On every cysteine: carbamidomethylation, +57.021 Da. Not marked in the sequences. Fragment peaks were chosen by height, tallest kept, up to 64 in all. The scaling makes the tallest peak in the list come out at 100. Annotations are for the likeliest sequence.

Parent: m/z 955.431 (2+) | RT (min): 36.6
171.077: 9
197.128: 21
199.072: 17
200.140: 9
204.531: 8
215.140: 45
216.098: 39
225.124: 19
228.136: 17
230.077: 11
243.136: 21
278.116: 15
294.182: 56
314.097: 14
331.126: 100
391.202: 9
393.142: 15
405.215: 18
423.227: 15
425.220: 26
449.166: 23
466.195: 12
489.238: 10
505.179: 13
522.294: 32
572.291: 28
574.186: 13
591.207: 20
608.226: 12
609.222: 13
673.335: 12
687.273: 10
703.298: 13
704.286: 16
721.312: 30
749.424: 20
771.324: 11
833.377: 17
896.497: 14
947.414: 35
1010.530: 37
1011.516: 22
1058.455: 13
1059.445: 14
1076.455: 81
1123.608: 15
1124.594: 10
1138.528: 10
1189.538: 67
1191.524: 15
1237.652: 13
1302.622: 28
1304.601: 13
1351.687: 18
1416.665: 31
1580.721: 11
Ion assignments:
- y2+, 294.18
- y3+, 425.22
- y4+, 572.29
- y5+, 673.34
- y6+, 833.38
- y7+, 947.41
- y8+, 1076.46
- y9+, 1189.54
- y10+, 1302.62
- y11+, 1416.67
- b2+, 216.10
- b3+, 331.13
- b5+, 608.23
- b6+, 721.31
- y8-H2O+, 1058.46
- b2-NH3+, 199.07
- b3-NH3+, 314.10
- b5-NH3+, 591.21
- b6-H2O+, 703.30
- b6-NH3+, 704.29
- int NL-CO, 200.14
- int NL, 228.14
- int ND, 230.08
- int YN, 278.12
- int NDY, 393.14
Candidate: TNDYNLIENCTFMFK
Match confidence: confident, 99%
Chemical formula: C84H124N20O27S2 | Matched intensity: 58% | Residues the ladder does not order: T1-N2, F14-K15
Probably co-isolated: EIESTNNLNFNIVEFK/2 at m/z 955.98, with b2+ 243.14, y3+ 423.23, y4+ 522.29, y6+ 749.42, y8+ 1010.53, y9+ 1123.61, y10+ 1237.65

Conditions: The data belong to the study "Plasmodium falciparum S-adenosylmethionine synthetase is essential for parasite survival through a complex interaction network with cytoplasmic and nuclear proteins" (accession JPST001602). Conditions of this sample: organism: Plasmodium falciparum; strain: NF54; extract: streptavidin pull-down of biotinylated proteins; method: nanoLC-MS/MS Orbitrap Exploris 480 DDA positive mode. Enzyme used for proteolysis: trypsin. For these spectra the fragmentation method was HCD.